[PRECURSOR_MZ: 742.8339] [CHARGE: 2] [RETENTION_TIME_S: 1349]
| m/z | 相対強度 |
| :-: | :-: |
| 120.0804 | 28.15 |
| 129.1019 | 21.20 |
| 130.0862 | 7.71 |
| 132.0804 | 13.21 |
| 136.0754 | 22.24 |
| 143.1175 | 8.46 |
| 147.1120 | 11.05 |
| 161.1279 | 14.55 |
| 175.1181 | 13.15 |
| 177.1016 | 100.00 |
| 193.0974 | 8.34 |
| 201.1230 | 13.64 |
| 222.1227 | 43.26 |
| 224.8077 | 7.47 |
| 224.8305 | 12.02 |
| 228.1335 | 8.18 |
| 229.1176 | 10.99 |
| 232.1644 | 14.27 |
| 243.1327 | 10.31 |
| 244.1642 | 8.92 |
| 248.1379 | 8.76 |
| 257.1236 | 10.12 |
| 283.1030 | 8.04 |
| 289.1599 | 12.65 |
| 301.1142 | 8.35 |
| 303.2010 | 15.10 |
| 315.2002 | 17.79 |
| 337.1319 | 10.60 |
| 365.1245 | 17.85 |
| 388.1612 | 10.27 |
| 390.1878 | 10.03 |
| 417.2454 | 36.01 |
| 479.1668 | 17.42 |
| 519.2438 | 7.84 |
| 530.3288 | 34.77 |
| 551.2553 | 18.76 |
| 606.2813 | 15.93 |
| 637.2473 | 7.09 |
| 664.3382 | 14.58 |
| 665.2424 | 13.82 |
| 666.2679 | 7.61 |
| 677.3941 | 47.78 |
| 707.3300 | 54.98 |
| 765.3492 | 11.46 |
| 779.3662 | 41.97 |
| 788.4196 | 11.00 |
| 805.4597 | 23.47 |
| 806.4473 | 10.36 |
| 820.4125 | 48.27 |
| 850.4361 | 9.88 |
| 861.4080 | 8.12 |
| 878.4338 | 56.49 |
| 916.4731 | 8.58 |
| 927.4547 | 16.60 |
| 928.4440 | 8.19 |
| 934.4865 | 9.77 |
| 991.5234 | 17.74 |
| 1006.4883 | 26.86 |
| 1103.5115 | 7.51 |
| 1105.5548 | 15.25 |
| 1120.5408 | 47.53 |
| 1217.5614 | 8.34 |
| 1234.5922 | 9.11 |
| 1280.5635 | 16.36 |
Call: (cam)-FC(cam)NWITSTENR 85%
Chemical formula: C63H93N19O21S | Monoisotopic mass: 1483.6514 Da | Explained intensity: 37% | Bonds covered: 9 of 10 | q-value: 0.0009 | Source protein: Photosystem II protein D1 (psbA, P83755) | Residues whose order the peaks leave open: T8-E9
Peak annotations:
120.0804: imm F
175.1181: y1
177.1016: a1
289.1599: y2
337.1319: a2
365.1245: b2
479.1668: b3
519.2438: y4
606.2813: y5
637.2473: a4
665.2424: b4
707.3300: y6
820.4125: y7
1006.4883: y8
1103.5115: y9-17
1120.5408: y9
1280.5635: y10

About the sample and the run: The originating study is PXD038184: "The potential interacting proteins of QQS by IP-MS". The sample derives from Arabidopsis thaliana. Conditions of this sample: material: anthers; time: flower stage 12-15; extract: immunoprecipitate. The enzyme used for digestion was trypsin. Fragment spectra were generated by HCD and measured on LTQ.